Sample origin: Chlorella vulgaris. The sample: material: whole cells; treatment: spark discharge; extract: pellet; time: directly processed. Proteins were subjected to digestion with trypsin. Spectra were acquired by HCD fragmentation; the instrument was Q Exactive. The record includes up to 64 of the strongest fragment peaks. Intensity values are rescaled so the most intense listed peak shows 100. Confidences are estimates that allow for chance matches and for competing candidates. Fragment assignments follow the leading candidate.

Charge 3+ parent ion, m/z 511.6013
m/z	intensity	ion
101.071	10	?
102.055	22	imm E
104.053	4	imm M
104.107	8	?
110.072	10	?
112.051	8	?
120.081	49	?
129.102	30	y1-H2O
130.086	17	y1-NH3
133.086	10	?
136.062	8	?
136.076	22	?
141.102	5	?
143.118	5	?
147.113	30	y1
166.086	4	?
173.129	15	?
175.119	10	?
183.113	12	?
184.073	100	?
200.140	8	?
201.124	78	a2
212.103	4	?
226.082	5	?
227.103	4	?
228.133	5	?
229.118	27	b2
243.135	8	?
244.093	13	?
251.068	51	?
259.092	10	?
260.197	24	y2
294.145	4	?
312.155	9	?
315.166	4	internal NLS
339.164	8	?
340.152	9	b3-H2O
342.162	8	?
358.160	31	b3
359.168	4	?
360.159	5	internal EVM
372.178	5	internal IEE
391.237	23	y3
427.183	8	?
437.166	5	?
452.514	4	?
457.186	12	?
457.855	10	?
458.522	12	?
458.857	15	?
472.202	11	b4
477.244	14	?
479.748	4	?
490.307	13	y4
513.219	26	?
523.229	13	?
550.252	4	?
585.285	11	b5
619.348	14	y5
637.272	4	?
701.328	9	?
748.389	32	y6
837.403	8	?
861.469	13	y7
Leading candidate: DLENLSIEEVMLK (prob. 99%)
Modifications: none
Theoretical neutral mass: 1531.7804 Da
Explained intensity: 42%
Backbone bonds with an ion: 11 of 12
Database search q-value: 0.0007
Observed mass: 1531.782 Da
Order not shown by the fragments: D1-L2